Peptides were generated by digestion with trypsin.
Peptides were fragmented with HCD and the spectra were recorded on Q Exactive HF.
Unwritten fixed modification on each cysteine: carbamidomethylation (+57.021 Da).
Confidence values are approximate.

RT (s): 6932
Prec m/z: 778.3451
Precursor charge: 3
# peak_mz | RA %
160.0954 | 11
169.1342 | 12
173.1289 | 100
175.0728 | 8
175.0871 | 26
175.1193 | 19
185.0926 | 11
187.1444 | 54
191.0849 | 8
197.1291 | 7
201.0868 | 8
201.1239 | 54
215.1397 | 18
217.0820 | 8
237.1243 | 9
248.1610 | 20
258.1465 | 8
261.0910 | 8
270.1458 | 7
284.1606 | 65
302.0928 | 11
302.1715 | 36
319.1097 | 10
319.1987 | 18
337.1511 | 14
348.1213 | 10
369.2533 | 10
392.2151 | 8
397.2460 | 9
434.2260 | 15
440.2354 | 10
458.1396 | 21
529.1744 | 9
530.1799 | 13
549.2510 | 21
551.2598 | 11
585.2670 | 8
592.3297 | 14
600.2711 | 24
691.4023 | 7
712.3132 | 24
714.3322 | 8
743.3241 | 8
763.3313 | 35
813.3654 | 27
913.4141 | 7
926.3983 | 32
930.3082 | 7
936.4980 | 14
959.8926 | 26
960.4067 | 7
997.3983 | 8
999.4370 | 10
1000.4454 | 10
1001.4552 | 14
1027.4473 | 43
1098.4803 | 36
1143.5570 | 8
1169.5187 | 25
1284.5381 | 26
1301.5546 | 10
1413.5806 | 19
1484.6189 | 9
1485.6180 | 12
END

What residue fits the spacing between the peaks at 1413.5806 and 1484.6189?
Measured gap 71.0383 versus residue mass 71.0371: a match to alanine (A).

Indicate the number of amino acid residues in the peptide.
Residue count: 20.

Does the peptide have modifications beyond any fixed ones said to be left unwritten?
No.

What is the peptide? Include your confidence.
SLTISSMEAEDAATYYCHQR
Confidence: 99%

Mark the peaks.
173.1289 a2+
284.1606 b3-H2O+
201.1239 b2+
187.1444 internal LT-CO
1027.4473 y7+
302.1715 b3+
1098.4803 y8+
763.3313 y5+
926.3983 y6+
1284.5381 y10+
959.8926 y16++
1169.5187 y9+
600.2711 y4+
175.1193 y1+
1413.5806 y11+
215.1397 internal LT
1485.6180 y12+ 13C
440.2354 y3+
348.1213 internal SME
1484.6189 y12+
397.2460 b4-H2O+
175.0728 internal SS
261.0910 internal ME
201.0868 internal EA
585.2670 y9++
197.1291 internal LT-H2O

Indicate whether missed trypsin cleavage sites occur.
No site was missed.

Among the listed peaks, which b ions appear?
b2 and b3.

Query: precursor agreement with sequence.
The mass error is +1.5 ppm, as the calculated m/z is 778.3439.

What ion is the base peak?
m/z 173.1289 is assigned as a2+, that is, the first 2 residues (SL), charge 1+, minus CO.